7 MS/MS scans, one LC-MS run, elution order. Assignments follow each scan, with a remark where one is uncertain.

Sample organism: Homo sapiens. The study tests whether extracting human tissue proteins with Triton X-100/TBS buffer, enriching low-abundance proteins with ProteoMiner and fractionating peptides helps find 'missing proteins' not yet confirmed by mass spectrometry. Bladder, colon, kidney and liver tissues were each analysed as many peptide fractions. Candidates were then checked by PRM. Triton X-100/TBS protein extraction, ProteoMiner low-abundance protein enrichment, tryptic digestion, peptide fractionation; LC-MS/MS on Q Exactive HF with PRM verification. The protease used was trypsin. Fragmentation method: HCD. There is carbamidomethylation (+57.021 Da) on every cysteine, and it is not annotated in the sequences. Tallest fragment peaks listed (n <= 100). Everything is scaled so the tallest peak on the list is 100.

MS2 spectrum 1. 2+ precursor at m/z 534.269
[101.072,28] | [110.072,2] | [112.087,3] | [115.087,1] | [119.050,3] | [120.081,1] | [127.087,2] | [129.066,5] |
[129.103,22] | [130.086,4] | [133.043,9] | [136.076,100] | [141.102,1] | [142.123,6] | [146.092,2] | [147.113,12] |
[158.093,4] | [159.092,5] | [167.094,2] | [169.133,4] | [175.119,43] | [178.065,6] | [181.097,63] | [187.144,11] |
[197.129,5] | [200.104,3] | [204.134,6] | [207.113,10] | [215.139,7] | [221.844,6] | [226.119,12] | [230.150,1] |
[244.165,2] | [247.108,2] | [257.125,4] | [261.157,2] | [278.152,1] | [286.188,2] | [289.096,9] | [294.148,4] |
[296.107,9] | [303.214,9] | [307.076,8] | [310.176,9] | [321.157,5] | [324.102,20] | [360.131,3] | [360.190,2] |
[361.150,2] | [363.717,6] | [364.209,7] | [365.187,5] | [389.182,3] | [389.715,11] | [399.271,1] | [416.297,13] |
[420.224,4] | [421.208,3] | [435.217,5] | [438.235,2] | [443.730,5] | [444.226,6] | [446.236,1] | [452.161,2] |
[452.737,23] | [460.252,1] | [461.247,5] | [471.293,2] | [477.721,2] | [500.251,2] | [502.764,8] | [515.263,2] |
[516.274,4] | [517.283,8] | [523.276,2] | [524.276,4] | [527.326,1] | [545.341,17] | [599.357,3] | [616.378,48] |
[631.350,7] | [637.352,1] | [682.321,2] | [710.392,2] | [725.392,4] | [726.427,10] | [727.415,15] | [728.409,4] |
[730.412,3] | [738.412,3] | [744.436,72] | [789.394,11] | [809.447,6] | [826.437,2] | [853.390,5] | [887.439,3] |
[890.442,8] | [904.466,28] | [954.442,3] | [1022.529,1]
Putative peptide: YCQAELKR [99%]
Formula: C45H74N14O14S
Calculated monoisotopic mass: 1066.5230 Da
Annotated peaks: 136.076 (imm(Y)) | 744.436 (y6) | 616.378 (y5) | 175.119 (y1) | 101.072 (imm(Q)) | 904.466 (y7) | 452.737 (y7(2+)) | 324.102 (b2) | 545.341 (y4) | 727.415 (y6-NH3) | 416.297 (y3) | 726.427 (y6-H2O) | 289.096 (int. CQ) | 296.107 (a2) | 133.043 (imm(C(cam))) | 303.214 (y2) | 364.209 (y6-NH3(2+)) | 444.226 (y7-NH3(2+)) | 363.717 (y6-H2O(2+)) | 443.730 (y7-H2O(2+)) | 158.093 (y1-NH3) | 887.439 (y7-NH3) | 112.087 (imm(R-NH3)) | 599.357 (y5-NH3) | 360.131 (int. CQA) | 200.104 (int. QA) | 452.161 (b3) | 286.188 (y2-NH3) | 399.271 (y3-NH3) | 527.326 (y4-H2O)

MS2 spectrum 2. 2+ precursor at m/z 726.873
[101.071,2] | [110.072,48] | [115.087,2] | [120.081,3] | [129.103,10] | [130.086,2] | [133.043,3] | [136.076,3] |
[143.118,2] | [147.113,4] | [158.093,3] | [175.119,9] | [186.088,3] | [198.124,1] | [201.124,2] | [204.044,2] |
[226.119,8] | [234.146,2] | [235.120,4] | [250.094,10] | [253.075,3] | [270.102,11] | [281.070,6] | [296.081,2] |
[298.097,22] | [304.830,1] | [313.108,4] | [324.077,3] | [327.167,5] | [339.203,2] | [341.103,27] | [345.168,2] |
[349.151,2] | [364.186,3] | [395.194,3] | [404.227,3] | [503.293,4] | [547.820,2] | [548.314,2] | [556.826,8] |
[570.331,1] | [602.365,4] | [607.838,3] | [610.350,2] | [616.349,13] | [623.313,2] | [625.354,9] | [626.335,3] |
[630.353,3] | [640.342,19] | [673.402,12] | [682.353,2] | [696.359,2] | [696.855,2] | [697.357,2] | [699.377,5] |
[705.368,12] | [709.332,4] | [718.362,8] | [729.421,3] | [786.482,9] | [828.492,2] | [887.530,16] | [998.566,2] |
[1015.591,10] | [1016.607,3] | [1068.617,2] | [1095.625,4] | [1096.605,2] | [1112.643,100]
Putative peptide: (carb)-CHPQTIAVVQTR [99%]
Formula: C60H101N21O19S
Calculated monoisotopic mass: 1451.7303 Da
From protein: Glycine dehydrogenase (decarboxylating), mitochondrial (GLDC, P23378)
Annotated peaks: 1112.643 (y10) | 110.072 (imm(H)) | 341.103 (b2) | 887.530 (y8) | 616.349 (y11-H2O(2+)) | 673.402 (y6) | 1015.591 (y9) | 175.119 (y1) | 786.482 (y7) | 625.354 (y11(2+)) | 226.119 (int. PQ) | 556.826 (y10(2+)) | 718.362 (parent-NH3(2+)) | 327.167 (int. PQT) | 235.120 (int. HP) | 313.108 (a2) | 602.365 (y5) | 503.293 (y4) | 1095.625 (y10-NH3) | 158.093 (y1-NH3) | 404.227 (y3) | 133.043 (imm(C(cam))) | 204.044 (b1) | 548.314 (y10-NH3(2+)) | 998.566 (y9-NH3) | 547.820 (y10-H2O(2+)) | 101.071 (imm(Q)) | 198.124 (int. PQ-CO)

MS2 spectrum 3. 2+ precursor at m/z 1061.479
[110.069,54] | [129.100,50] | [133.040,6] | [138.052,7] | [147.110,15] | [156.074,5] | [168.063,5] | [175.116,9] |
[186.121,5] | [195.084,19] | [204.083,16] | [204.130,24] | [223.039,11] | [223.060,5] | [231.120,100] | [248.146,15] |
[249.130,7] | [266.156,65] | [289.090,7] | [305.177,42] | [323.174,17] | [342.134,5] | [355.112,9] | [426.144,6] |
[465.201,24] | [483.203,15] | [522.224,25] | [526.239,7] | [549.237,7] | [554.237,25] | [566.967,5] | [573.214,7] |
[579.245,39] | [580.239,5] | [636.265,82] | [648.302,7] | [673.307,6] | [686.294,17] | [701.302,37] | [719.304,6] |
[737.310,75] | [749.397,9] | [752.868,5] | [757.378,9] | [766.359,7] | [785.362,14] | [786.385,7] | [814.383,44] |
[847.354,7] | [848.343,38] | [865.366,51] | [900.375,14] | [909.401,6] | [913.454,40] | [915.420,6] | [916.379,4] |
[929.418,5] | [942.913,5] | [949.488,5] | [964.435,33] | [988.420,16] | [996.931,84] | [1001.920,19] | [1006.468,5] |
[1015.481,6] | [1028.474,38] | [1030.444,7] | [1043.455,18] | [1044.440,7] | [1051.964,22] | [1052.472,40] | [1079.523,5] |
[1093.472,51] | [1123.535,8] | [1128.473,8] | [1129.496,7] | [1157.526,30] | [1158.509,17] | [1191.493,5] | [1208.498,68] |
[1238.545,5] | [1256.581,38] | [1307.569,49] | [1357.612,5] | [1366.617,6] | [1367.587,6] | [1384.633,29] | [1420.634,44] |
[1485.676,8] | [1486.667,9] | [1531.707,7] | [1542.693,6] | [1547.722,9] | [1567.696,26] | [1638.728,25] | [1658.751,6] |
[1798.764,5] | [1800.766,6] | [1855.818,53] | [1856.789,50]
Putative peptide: KHGCAFLVDEVQTGGGCTGK selected as M+1 [90%]
Formula: C88H141N27O30S2
Calculated monoisotopic mass: 2119.9779 Da
From protein: 4-aminobutyrate aminotransferase, mitochondrial (ABAT, P80404)
Annotated peaks: 996.931 (y19(2+)) | 636.265 (y7) | 737.310 (y8) | 1208.498 (y12) | 266.156 (b2) | 110.069 (imm(H)) | 865.366 (y9) | 1093.472 (y11) | 129.100 (y1-H2O) | 1307.569 (y13) | 814.383 (b7) | 305.177 (y3) | 913.454 (b8) | 1052.472 (parent-NH3(2+)) | 579.245 (y6) | 1028.474 (b9) | 1256.581 (b11) | 848.343 (y9-NH3) | 701.302 (b6) | 964.435 (y10) | 1157.526 (b10) | 1384.633 (b12) | 522.224 (y5) | 554.237 (b5) | 204.130 (y2) | 465.201 (y4) | 1051.964 (parent-H2O(2+)) | 195.084 (int. HG) | 323.174 (b3) | 988.420 (y19-NH3(2+)) | 147.110 (y1) | 483.203 (b4) | 248.146 (b2-H2O) | 900.375 (b17-NH3(2+)) | 1486.667 (b13 iso1) | 355.112 (int. HGC) | 1485.676 (b13) | 847.354 (y9-H2O) | 249.130 (b2-NH3) | 289.090 (int. GCA) | 719.304 (y8-H2O) | 133.040 (imm(C(cam))) | 673.307 (a6) | 186.121 (y2-H2O) | 1798.764 (b17-H2O)

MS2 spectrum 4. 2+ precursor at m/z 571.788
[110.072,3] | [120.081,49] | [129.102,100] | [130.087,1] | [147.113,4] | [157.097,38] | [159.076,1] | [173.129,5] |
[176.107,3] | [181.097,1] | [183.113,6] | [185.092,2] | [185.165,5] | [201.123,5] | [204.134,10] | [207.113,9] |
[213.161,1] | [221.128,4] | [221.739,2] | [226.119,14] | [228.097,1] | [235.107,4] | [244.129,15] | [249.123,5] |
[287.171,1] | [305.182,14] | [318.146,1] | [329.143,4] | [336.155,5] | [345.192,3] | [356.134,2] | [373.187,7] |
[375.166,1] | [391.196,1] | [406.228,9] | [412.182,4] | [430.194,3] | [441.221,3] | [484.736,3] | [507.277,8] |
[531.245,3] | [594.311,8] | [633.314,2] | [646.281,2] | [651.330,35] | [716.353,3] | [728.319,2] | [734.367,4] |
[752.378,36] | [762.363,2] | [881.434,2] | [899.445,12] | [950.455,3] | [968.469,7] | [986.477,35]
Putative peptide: (carb)-ISFTGSTTTGK [99%]
Formula: C48H79N13O19
Calculated monoisotopic mass: 1141.5615 Da
From protein: Succinate-semialdehyde dehydrogenase, mitochondrial (ALDH5A1, P51649)
Annotated peaks: 129.102 (a1) | 120.081 (imm(F)) | 157.097 (b1) | 752.378 (y8) | 651.330 (y7) | 986.477 (y10) | 244.129 (b2) | 305.182 (y3) | 226.119 (b2-H2O) | 899.445 (y9) | 204.134 (y2) | 406.228 (y4) | 207.113 (int. SF-CO) | 594.311 (y6) | 507.277 (y5) | 373.187 (b3-H2O) | 968.469 (y10-H2O) | 249.123 (int. FT) | 336.155 (int. SFT) | 235.107 (int. SF) | 147.113 (y1) | 221.128 (int. FT-CO) | 734.367 (y8-H2O) | 484.736 (y10-H2O(2+)) | 441.221 (y9-H2O(2+)) | 881.434 (y9-H2O) | 633.314 (y7-H2O) | 318.146 (int. SFT-H2O) | 130.087 (y1-NH3) | 159.076 (int. TG) | 287.171 (y3-H2O) | 391.196 (b3)

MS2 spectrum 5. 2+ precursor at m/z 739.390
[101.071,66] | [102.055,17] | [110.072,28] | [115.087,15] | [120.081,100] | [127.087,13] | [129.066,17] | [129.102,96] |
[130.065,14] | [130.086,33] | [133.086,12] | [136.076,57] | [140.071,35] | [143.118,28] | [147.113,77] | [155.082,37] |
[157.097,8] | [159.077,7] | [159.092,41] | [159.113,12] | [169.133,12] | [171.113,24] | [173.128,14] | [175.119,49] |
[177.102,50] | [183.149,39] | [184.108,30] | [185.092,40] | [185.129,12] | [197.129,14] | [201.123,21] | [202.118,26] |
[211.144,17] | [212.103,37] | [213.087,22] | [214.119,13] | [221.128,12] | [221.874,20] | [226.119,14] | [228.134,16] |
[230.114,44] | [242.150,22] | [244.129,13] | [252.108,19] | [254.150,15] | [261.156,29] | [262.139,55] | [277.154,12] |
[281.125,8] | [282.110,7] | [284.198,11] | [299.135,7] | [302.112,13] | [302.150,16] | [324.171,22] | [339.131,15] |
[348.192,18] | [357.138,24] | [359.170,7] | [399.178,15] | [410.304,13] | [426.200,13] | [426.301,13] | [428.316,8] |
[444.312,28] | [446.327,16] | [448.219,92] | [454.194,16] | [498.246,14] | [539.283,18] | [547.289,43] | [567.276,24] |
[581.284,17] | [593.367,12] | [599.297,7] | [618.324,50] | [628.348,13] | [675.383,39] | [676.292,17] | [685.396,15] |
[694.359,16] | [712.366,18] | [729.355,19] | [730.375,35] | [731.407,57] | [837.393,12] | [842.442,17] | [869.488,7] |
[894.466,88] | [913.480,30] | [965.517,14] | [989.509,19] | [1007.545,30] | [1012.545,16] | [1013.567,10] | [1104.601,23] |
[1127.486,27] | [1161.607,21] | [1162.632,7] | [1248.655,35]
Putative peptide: QTSGPLYLAVWDK [99%]
Formula: C69H104N16O20
Calculated monoisotopic mass: 1476.7613 Da
From protein: Renalase (RNLS, Q5VYX0)
Annotated peaks: 129.102 (y1-H2O) | 448.219 (y3) | 894.466 (y7) | 147.113 (y1) | 101.071 (a1) | 136.076 (imm(Y)) | 731.407 (y6) | 262.139 (y2) | 618.324 (y5) | 230.114 (b2) | 547.289 (y4) | 159.092 (imm(W)) | 183.149 (int. PL-CO) | 155.082 (int. GP) | 212.103 (b2-H2O) | 1248.655 (y11) | 730.375 (parent-H2O(2+)) | 130.086 (y1-NH3) | 1007.545 (y8) | 913.480 (b9-H2O) | 143.118 (int. AV-CO) | 202.118 (a2) | 567.276 (b6-NH3) | 357.138 (b4-NH3) | 171.113 (int. AV) | 1104.601 (y9) | 213.087 (b2-NH3) | 1161.607 (y10) | 729.355 (b7-H2O) | 348.192 (int. YLA) | 211.144 (int. PL) | 842.442 (b8-H2O) | 454.194 (b5-NH3) | 1012.545 (b10-H2O) | 302.112 (int. WD) | 127.087 (int. GP-CO) | 244.129 (y2-H2O) | 185.129 (int. LA) | 277.154 (int. LY) | 284.198 (int. LAV) | 299.135 (b3-H2O)

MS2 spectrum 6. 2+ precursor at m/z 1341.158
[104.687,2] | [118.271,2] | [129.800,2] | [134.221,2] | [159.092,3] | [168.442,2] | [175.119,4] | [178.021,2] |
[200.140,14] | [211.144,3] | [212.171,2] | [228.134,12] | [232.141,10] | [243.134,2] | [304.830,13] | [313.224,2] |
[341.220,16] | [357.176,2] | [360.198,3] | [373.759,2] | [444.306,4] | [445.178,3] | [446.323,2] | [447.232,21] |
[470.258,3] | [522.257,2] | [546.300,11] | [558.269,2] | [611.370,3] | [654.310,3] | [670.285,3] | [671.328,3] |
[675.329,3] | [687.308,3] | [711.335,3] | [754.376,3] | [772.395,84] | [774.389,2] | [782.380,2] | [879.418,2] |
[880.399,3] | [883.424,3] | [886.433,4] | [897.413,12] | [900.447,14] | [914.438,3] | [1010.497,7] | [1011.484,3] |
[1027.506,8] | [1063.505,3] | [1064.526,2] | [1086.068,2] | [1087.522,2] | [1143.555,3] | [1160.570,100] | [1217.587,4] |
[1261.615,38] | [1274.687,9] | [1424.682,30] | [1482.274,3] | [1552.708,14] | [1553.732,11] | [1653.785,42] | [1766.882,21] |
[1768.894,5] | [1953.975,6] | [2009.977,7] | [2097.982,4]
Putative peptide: NLLENSGWITQYTPYQPEVSQGR selected as M+1 [90%]
Formula: C119H178N32O39
Calculated monoisotopic mass: 2679.2929 Da
From protein: Glycine dehydrogenase (decarboxylating), mitochondrial (GLDC, P23378)
Annotated peaks: 1160.570 (y10) | 772.395 (y7) | 1653.785 (y14) | 1261.615 (y11) | 1424.682 (y12) | 447.232 (y4) | 1766.882 (y15) | 341.220 (b3) | 900.447 (y8) | 200.140 (a2) | 228.134 (b2) | 897.413 (b8-NH3) | 546.300 (y5) | 232.141 (y2) | 2009.977 (y17) | 1010.497 (b9-NH3) | 175.119 (y1) | 470.258 (b4) | 671.328 (b6) | 1143.555 (y10-NH3) | 883.424 (y8-NH3) | 360.198 (y3) | 711.335 (b7-NH3) | 1063.505 (y9) | 654.310 (b6-NH3) | 754.376 (y7-H2O) | 159.092 (imm(W)) | 914.438 (b8) | 243.134 (int. LE) | 357.176 (int. LEN) | 313.224 (a3)

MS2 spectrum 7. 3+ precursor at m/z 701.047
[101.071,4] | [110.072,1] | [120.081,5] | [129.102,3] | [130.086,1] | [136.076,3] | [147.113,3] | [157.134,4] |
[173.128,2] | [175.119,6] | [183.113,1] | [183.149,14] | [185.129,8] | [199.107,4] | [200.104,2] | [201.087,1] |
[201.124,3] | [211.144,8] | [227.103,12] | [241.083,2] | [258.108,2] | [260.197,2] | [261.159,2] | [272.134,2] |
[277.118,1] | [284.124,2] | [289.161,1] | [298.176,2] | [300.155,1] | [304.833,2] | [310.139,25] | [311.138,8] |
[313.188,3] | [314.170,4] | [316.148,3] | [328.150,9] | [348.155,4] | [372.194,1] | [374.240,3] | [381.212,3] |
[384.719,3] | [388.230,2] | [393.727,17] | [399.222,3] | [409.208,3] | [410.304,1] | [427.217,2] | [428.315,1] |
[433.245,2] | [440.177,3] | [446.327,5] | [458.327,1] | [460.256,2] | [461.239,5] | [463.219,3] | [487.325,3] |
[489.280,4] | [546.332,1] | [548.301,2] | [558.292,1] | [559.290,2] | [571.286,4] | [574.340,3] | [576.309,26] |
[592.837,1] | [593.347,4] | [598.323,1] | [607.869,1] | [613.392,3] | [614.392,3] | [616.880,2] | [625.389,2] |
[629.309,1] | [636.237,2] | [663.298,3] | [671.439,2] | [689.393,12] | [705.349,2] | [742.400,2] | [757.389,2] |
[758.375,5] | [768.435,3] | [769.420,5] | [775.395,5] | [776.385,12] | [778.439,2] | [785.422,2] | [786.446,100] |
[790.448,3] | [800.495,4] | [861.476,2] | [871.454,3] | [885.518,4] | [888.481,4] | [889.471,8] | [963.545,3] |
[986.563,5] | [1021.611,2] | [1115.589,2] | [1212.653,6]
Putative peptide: IAQ(deam)FLSDIPETVPLSTVNR [75%]; else IAQFLSDIPETVPLSTVNR selected as M+1 [25%]
The extra dalton could be deamidation or an isotope peak.
From protein: 3-ketoacyl-CoA thiolase, peroxisomal (ACAA1, P09110)
Annotated peaks for the leading candidate: 786.446 (y7) | 576.309 (y5) | 310.139 (int. PET-H2O) | 393.727 (y7(2+)) | 183.149 (int. IP-CO) | 776.385 (b7) | 689.393 (y6) | 227.103 (int. PE) | 328.150 (int. PET) | 889.471 (b8) | 211.144 (int. IP) | 185.129 (b2) | 1212.653 (y11) | 175.119 (y1) | 120.081 (imm(F)) | 986.563 (y9) | 769.420 (y7-NH3) | 758.375 (b7-H2O) | 461.239 (b4) | 314.170 (b3) | 199.107 (int. PE-CO) | 489.280 (y4) | 157.134 (a2) | 885.518 (y8) | 348.155 (int. AQ(deam)F) | 871.454 (b8-H2O) | 768.435 (y7-H2O) | 316.148 (int. LSD) | 463.219 (int. FLSD) | 201.124 (int. LS) | 399.222 (int. PLST) | 384.719 (y7-H2O(2+)) | 261.159 (int. FL) | 173.128 (int. LS-CO) | 298.176 (int. TVP) | 427.217 (int. PETV) | 861.476 (a8) | 433.245 (a4) | 388.230 (y3) | 272.134 (y2-NH3) | 201.087 (int. AQ(deam)) | 289.161 (y2) | 598.323 (y11-NH3(2+)) | 183.113 (int. LS-H2O) | 277.118 (int. Q(deam)F)